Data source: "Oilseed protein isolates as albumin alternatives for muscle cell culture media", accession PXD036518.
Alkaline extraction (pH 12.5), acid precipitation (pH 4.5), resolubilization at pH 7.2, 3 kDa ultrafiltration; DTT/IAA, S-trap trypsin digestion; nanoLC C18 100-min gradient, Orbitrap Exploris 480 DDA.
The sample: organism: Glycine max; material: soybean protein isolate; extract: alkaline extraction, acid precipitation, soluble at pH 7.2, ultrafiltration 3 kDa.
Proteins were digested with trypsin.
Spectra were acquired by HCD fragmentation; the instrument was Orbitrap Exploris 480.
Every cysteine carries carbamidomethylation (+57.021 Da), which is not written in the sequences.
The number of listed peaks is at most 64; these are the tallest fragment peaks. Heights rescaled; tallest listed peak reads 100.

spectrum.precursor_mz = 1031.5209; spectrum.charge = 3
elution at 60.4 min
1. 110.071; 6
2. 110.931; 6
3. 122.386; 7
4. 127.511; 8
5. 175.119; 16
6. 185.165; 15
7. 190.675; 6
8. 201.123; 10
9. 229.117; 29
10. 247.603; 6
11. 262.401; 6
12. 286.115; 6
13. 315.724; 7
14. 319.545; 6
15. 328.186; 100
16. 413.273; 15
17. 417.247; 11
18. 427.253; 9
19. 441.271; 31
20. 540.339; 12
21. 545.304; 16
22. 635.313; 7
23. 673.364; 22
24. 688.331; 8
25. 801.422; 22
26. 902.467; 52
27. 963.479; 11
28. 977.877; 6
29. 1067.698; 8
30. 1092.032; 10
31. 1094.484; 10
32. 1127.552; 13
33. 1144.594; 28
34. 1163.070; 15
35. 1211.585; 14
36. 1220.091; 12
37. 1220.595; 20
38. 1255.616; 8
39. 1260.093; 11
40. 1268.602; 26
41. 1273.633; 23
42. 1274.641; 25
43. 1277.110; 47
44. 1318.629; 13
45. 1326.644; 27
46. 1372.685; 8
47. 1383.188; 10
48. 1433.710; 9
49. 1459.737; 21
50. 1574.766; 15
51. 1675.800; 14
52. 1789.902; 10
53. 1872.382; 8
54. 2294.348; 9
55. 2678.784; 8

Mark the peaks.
{"y(1) +R": 175.119, "y(3) +LE": 417.247, "y(4) +Q": 545.304, "y(5) +Q": 673.364, "y(6) +Q": 801.422, "y(7) +T": 902.467, "y(9) +EI": 1144.594, "y(10) +E": 1273.633, "y(12) +SV": 1459.737, "y(13) +N(deam)": 1574.766, "y(14) +T": 1675.800, "y(16)^2 +HL": 963.479, "y(18)^2 +EQ": 1092.032, "y(19)^2 +A": 1127.552, "y(20)^2 +A": 1163.070, "y(21)^2 +N": 1220.091, "y(22)^2 +N": 1277.110, "y(23)^2 +V": 1326.644, "y(24)^2 +L": 1383.188, "b(2) +LD": 229.117, "b(3) +V": 328.186, "b(4) +L": 441.271, "b(5) +V": 540.339, "b(23)^2": 1274.641, "y(10)-18": 1255.616, "y(21)-17^2": 1211.585, "y(22)-17^2": 1268.602, "a(2)": 201.123, "a(4)": 413.273, "int. DVLV": 427.253, "imm. H": 110.071, "y(21)^2 M+1": 1220.595}

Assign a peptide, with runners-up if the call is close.
LDVLVNNAAEQHLTN(deam)SVEEITQQQLER (very strong, 99%)